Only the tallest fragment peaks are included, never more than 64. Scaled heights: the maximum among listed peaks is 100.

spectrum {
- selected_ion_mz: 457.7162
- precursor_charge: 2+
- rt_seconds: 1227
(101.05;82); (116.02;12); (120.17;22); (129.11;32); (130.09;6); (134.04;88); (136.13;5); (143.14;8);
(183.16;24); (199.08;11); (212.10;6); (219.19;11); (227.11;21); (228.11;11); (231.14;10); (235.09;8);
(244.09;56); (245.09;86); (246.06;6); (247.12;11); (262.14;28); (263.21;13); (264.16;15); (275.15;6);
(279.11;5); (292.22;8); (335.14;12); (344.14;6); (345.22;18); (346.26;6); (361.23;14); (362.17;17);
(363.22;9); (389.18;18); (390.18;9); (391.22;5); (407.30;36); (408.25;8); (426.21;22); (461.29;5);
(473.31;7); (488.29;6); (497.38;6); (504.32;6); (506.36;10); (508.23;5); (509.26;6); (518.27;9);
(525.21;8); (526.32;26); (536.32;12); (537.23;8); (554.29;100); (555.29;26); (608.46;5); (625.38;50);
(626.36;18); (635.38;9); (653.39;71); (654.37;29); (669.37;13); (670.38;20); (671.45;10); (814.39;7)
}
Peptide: KYDFVQD, probability 0.99
Modifications: none | Mass error: -0.3 ppm | Matched intensity: 61% | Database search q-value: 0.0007 | Source protein: Extracellular solute-binding protein family 1 (Ccel_2997, B8I8V9) | Residues: 142-148 | Protein's organism: Ruminiclostridium cellulolyticum | Neutral mass: 913.418 Da | Termini: one end was not made by the enzyme
Labelled peaks:
101.05	a1
120.17	immonium F
134.04	y1
136.13	immonium Y
244.09	y2-H2O
245.09	y2-NH3
262.14	y2
264.16	a2
275.15	b2-NH3
292.22	b2
344.14	y3-NH3
361.23	y3
389.18	b3-H2O
407.30	b3
408.25	b3 isotope
508.23	y4
526.32	a4
536.32	b4-H2O
554.29	b4
555.29	b4 isotope
635.38	b5-H2O
653.39	b5
654.37	b5 isotope

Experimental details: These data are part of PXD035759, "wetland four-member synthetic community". The sample: organism: Ruminiclostridium cellulolyticum + Desulfovibrio vulgaris + Methanospirillum hungatei + Methanosaeta concilii; strain: H10 + Hildenborough + JF-1 + GP6; material: cells (quad-culture cell pellet); medium: modified VM medium with 10 g/L cellulose. Cleavage enzyme: trypsin. Setup: LTQ Orbitrap Elite, HCD. MS2 resolution: low (0.5 m/z tolerance).